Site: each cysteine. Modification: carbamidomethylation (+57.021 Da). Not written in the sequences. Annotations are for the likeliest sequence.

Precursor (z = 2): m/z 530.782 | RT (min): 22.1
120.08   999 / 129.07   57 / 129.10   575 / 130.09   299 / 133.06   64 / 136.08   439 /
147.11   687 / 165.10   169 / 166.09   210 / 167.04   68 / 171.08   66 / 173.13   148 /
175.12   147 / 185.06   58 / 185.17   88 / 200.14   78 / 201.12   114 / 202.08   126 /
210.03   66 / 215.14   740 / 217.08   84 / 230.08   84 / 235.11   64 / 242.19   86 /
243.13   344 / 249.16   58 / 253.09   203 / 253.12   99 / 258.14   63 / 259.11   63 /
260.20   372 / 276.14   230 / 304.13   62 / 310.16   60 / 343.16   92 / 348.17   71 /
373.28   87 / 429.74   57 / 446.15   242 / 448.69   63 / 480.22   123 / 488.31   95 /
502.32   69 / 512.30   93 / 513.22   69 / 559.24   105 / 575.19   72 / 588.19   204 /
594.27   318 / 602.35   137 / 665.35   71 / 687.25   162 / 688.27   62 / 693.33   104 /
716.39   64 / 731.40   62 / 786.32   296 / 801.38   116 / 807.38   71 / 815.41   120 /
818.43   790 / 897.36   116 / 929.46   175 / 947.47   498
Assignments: y1 +K 147.11; y2 +L 260.20; y3 +I 373.28; y4 +D 488.31; y5 +N 602.35; y6 +E 731.40; y7 +S 818.43; y8 +E 947.47; b2 +IE 243.13; b6 688.27; y1-H2O 129.10; y1-NH3 130.09; y2-H2O 242.19; y8-H2O 929.46; a2 215.14; NDI internal 343.16; SEND internal 446.15
Sequences that fit: {"IESENDILK": "very high"}
Modified residues: none | Elemental formula: C45H77N11O18 | Theoretical neutral mass: 1059.5448 Da | Share of listed intensity explained: 46% | Bonds covered: 8 of 8 | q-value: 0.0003 | Neutral mass: 1059.549 Da | Stretches of unproven order: none

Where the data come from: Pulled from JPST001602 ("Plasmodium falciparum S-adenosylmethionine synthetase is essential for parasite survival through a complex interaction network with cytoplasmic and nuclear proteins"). Conditions of this sample: organism: Plasmodium falciparum; strain: NF54; extract: streptavidin pull-down of biotinylated proteins; method: nanoLC-MS/MS Orbitrap Exploris 480 DDA positive mode. The proteins were cleaved with trypsin. Fragmentation: HCD.